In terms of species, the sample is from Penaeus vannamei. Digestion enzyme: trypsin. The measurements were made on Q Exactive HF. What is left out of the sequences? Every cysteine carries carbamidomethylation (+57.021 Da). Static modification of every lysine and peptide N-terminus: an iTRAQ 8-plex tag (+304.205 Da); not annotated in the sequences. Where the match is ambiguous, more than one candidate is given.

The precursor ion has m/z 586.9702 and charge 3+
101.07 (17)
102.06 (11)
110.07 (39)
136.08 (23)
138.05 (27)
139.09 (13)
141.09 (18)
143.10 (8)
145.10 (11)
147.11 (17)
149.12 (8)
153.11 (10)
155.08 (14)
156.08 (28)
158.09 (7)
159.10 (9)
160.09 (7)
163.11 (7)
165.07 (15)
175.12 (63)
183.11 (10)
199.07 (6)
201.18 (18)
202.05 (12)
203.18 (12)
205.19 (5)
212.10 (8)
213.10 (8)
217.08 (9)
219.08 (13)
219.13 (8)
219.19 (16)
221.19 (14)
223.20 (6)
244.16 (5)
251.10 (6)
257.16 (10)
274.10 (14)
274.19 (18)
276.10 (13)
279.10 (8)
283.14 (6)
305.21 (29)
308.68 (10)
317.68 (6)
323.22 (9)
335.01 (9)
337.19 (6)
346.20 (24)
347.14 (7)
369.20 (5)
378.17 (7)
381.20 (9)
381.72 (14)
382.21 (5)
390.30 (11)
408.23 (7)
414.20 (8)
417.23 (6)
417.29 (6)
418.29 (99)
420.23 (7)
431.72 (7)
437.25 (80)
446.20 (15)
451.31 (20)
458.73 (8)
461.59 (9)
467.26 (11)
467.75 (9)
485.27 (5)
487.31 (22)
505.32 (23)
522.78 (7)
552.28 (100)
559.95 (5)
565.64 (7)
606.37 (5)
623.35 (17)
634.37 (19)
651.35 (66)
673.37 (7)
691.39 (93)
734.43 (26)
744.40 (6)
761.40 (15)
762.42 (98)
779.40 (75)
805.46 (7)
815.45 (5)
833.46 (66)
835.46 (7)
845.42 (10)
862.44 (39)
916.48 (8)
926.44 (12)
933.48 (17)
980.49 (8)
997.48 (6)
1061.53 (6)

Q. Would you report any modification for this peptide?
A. Yes. The peptide carries the following: oxidation on M7.

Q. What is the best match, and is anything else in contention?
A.
1) ISEGAAM[+15.9949]QVDYVR: almost certain

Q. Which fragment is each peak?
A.
y1: 175.12
y2: 274.19
y3: 437.25
y3^2: 219.13
y4: 552.28
y5: 651.35
y6: 779.40
y7: 926.44
y8: 997.48
b1: 418.29
b2: 505.32
b3: 634.37
b4: 691.39
b5: 762.42
b6: 833.46
b7: 980.49
y1-NH3: 158.09
y2-NH3: 257.16
y3-NH3: 420.23
y6-H2O: 761.40
y6-H2O^2: 381.20
y7-CH4SO: 862.44
y8-CH4SO: 933.48
y10-CH4SO: 1061.53
b2-H2O: 487.31
b4-H2O: 673.37
b6-H2O: 815.45
a1: 390.30
a3: 606.37
a5: 734.43
precursor-CH4SO^3: 565.64
SE-H2O internal: 199.07
SE internal: 217.08
AM[+15.9949] internal: 219.08
DY-CO internal: 251.10
SEG internal: 274.10
M[+15.9949]Q internal: 276.10
DY internal: 279.10
AM[+15.9949]Q internal: 347.14
VDY internal: 378.17
AM[+15.9949]QV internal: 446.20
imm(Q): 101.07
imm(E): 102.06
imm(Y): 136.08

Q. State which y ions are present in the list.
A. y1, y2, y3, y4, y5, y6, y7 and y8.

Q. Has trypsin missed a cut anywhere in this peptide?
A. Missed cleavages: none.

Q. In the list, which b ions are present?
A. b1, b2, b3, b4, b5, b6 and b7.

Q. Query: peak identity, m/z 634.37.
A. m/z 634.37 represents b3, namely the first 3 residues (ISE), charge 1+.